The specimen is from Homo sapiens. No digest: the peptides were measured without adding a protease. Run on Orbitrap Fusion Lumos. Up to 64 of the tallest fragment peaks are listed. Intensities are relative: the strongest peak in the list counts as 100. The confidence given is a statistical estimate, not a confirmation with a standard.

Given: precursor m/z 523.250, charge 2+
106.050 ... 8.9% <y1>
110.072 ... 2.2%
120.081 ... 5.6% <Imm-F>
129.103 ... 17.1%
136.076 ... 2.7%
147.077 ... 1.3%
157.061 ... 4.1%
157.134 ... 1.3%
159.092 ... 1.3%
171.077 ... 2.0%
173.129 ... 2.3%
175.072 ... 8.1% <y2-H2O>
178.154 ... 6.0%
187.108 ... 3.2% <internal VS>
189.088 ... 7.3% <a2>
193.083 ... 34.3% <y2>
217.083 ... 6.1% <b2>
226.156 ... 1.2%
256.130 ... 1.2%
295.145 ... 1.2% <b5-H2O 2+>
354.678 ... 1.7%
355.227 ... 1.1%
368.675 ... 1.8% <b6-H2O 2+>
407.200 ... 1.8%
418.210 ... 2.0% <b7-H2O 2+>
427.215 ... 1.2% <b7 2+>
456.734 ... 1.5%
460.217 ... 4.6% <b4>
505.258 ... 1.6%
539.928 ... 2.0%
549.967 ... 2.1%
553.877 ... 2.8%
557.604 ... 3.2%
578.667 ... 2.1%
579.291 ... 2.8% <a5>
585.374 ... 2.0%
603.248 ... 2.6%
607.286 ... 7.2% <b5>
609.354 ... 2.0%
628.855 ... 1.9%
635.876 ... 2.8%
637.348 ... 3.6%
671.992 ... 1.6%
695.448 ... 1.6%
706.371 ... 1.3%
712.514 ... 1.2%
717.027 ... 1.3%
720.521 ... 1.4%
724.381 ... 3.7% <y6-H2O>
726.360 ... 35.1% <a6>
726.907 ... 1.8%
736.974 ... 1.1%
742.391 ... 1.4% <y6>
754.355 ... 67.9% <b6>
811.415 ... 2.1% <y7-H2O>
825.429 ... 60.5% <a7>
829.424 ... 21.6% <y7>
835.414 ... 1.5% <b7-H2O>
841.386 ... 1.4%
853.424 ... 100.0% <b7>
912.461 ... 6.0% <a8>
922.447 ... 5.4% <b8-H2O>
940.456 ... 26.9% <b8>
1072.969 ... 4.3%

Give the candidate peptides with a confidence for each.
1. SESRFFVSS | near certain